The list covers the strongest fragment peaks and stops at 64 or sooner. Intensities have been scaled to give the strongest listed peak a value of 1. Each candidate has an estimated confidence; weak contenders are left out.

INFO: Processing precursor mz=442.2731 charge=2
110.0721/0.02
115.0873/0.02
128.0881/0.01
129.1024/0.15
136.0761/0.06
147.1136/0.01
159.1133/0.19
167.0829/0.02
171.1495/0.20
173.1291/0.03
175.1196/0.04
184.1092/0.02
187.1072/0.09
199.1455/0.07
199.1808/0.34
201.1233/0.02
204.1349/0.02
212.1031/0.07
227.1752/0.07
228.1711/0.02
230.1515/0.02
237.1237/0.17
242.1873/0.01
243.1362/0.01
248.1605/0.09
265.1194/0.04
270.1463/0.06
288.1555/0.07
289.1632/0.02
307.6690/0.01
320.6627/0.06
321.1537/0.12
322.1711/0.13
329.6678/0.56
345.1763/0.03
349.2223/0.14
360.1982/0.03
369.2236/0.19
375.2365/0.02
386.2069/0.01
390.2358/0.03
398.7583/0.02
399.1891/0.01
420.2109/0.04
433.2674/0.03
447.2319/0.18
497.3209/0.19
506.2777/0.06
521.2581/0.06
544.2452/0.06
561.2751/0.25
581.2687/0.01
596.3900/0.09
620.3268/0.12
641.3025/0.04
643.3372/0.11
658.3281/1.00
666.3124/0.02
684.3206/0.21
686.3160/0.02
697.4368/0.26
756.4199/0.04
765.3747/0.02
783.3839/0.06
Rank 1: SVTVKPPR (confidence 0.99)
PTMs: none | Chemical formula: C39H70N12O11 | Precursor error: +3.3 ppm | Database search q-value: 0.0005 | Protein: Ribosome biogenesis protein Nop10 (nop10, Q6LWK3) | Species: Methanococcus maripaludis | Order taken from the database: none
Fragment annotation: a2 159.1133, y1 175.1196, b2 187.1072, b3-H2O 270.1463, b3 288.1555, y6^2+ 349.2223, y3 369.2236, y7^2+ 398.7583, prec-H2O^2+ 433.2674, y4 497.3209, y5 596.3900, y6 697.4368
Probable co-eluting peptide: IIPNSANR, charge 2, m/z 442.75; its peaks: b2 227.1752, y2 289.1632, y3 360.1982, y4 447.2319, y5 561.2751, y6 658.3281

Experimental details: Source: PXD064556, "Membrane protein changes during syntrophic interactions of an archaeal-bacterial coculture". The study covers Nitratidesulfovibrio vulgaris str. Hildenborough and Methanococcus maripaludis S2. Experimental condition: treatment: monoculture; material: whole cells; medium: CCMA medium, anaerobic, 37 °C; time: stationary phase. Proteins were digested with trypsin. The mass spectrometer used was Orbitrap Exploris 480, with HCD as the fragmentation method.